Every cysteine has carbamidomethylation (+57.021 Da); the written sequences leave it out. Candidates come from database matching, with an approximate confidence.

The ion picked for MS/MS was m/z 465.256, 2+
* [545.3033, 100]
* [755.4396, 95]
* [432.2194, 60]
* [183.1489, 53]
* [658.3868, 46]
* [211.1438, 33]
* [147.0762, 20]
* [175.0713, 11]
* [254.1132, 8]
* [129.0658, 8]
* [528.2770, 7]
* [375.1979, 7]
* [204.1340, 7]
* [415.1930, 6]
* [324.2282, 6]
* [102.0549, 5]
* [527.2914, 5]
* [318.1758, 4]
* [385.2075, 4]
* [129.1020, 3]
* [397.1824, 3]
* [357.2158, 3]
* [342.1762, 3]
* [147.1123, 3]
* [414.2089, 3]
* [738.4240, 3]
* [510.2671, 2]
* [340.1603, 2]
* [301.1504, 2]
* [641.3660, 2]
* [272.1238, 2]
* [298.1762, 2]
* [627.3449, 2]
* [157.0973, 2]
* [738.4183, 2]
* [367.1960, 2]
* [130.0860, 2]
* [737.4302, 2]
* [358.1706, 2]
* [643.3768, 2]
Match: SSPLLGGNGK - near certain
Mods: none
Elemental formula: C39H68N12O14
Calculated mass: 928.4978 Da
Explained intensity: 92%
Observed mass: 928.497 Da
Peak assignments: y1-H2O at 129.1020, y1-NH3 at 130.0860, a2 at 147.0762, y1 at 147.1123, b2 at 175.0713, int PL-CO at 183.1489, y2 at 204.1340, int PL at 211.1438, b3-H2O at 254.1132, b3 at 272.1238, int SPL at 298.1762, y3-NH3 at 301.1504, y3 at 318.1758, int PLL at 324.2282, int LGGN at 342.1762, y4-NH3 at 358.1706, b4-H2O at 367.1960, y4 at 375.1979, b4 at 385.2075, y5-NH3 at 415.1930, y5 at 432.2194, y6-NH3 at 528.2770, y6 at 545.3033, y7-NH3 at 641.3660, y7 at 658.3868, y8-NH3 at 738.4183, y8 at 755.4396

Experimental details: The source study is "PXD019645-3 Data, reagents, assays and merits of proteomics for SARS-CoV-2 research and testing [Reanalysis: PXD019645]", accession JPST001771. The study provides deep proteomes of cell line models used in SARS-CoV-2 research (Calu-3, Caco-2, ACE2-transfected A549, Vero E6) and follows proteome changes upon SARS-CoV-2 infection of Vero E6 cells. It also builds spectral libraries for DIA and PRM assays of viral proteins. Sample details: material: cells. Digest: trypsin. Acquired on Orbitrap Fusion Lumos.